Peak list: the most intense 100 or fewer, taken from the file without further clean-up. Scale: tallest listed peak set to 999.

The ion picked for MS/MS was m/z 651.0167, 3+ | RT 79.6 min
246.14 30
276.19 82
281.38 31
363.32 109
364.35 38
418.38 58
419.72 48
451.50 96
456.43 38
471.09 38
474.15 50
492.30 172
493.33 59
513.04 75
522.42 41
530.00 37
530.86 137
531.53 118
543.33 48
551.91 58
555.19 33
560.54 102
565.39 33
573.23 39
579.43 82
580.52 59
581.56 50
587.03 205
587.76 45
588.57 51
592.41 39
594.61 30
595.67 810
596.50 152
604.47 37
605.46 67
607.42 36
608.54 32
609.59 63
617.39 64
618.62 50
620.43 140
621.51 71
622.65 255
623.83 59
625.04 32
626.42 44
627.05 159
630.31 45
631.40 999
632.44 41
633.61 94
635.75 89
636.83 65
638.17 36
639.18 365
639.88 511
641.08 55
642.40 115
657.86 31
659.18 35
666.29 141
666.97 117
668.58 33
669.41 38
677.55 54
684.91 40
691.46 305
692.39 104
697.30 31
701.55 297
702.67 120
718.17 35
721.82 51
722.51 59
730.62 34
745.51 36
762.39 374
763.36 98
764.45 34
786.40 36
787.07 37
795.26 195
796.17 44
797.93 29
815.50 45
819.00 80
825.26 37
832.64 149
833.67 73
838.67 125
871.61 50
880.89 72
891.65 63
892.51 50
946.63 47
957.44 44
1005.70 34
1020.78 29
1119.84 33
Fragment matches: 276.19 y2, 363.32 y3, 492.30 y4, 620.43 y5, 691.46 y6, 762.39 y7, 418.38 b1, 531.53 b2, 588.57 b3, 701.55 b4, 832.64 b5, 946.63 b6, 530.86 b7^2+, 595.67 b8^2+, 666.29 b10^2+, 795.26 b12^2+, 838.67 b13^2+, 560.54 a3 or y10^2+, 364.35 y3 isotope, 493.33 y4 isotope, 621.51 y5 isotope, 692.39 y6 isotope, 702.67 b4 isotope, 763.36 y7 isotope, 833.67 b5 isotope
Suggested sequence: [TMTpro]-LIGLMNNEAAQESTR (99%)
PTMs: a TMTpro tag on the N-terminus
Formula: C75[13C]7H140N22[15N]2O28S
Calculated mass: 1950.0165 Da
Bond coverage: 13 of 14
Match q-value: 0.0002
Measured neutral mass: 1950.028 Da
Residues whose order the peaks leave open: T14-R15

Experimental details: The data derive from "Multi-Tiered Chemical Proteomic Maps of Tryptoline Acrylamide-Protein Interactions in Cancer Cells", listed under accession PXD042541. Derived from Homo sapiens. Conditions of this sample: strain: Ramos; material: cells. enzyme=trypsin. The fragmentation method was CID. Fragment masses are of low resolution, good to about 0.5 m/z.